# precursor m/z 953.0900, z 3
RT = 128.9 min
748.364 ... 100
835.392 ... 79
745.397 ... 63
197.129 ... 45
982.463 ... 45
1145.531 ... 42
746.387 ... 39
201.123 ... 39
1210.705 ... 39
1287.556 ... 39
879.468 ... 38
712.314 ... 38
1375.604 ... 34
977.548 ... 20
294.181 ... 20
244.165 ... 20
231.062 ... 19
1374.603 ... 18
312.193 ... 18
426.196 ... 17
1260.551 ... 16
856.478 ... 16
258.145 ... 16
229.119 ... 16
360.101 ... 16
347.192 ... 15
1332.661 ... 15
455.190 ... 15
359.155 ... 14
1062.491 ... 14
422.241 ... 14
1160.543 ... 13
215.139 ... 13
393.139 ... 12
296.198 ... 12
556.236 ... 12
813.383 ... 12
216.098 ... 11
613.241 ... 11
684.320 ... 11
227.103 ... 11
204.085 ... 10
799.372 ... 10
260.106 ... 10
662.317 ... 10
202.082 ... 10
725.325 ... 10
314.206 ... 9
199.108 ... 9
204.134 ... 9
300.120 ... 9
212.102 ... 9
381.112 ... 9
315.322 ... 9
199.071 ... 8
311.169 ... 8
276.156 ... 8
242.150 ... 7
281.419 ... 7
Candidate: MQSEHVSLSC(cam)QPVNDYFSPNQDFK
Match confidence: probable, 90%
Molecular formula: C123H181N33O42S2
Monoisotopic mass: 2856.2483 Da
Precursor mass error: -0.1 ppm
Explained intensity: 40%
Bonds covered: 11 of 23
Source protein: HERV-H LTR-associating protein 2 (HHLA2, Q9UM44)
Residues: 234-257
Species: Homo sapiens
Precursor neutral mass: 2856.248 Da
Fragment ions:
* 294.181 = y2
* 748.364 = y6
* 835.392 = y7
* 982.463 = y8
* 1145.531 = y9
* 1260.551 = y10
* 1374.603 = y11
* 260.106 = b2
* 613.241 = b5
* 712.314 = b6
* 1287.556 = b11
* 799.372 = b14++
* 684.320 = a6
* 393.139 = internal-NDY
* 426.196 = internal-PVND
* 455.190 = internal-PNQD

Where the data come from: The sample derives from Homo sapiens. The sample: material: colon mucosa biopsy (sigmoid); clinical group: healthy control; method: nanoLC C18, Q Exactive Plus, positive DDA, label-free. The protease used was trypsin. Fragmentation by HCD.